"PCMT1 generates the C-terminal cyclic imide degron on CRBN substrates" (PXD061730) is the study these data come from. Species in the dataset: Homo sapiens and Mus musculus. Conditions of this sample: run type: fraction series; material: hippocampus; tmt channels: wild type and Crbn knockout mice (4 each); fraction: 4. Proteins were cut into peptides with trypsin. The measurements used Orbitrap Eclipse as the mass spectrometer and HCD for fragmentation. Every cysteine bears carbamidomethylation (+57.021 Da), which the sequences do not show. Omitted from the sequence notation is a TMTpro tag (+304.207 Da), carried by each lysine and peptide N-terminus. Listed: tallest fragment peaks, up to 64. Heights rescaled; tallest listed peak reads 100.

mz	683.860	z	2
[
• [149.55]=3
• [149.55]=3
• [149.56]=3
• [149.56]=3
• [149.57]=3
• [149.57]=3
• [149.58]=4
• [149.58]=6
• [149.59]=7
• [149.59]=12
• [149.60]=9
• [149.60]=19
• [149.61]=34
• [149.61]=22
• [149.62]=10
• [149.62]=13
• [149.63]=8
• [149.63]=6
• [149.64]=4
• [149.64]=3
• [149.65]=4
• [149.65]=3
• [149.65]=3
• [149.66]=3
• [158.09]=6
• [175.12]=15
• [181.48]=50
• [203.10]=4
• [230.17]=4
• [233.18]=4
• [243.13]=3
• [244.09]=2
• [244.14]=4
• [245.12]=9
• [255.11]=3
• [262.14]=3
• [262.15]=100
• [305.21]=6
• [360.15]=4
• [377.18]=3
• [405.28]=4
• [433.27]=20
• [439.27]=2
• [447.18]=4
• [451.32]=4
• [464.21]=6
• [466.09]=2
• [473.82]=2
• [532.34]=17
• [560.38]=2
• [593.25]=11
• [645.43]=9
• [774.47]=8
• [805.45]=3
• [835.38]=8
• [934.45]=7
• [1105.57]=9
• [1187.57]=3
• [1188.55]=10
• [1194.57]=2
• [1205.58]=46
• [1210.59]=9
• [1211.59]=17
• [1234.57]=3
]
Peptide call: QVLEESDSR [almost certain]
Calculated mass: 1365.7061 Da; Explained intensity: 41%; Protein: Proton-coupled zinc antiporter SLC30A5 (Slc30a5, Q8R4H9); Organism: Mus musculus
Ions assigned:
- 262.15: y2
- 433.27: b1
- 532.34: b2
- 175.12: y1
- 593.25: y5
- 645.43: b3
- 1105.57: b7
- 245.12: y2-NH3
- 774.47: b4
- 835.38: y7
- 934.45: y8
- 158.09: y1-NH3
- 464.21: y4
- 305.21: intact tag
- 405.28: a1
- 447.18: y4-NH3
- 360.15: y3-NH3
- 244.14: y2-H2O
- 377.18: y3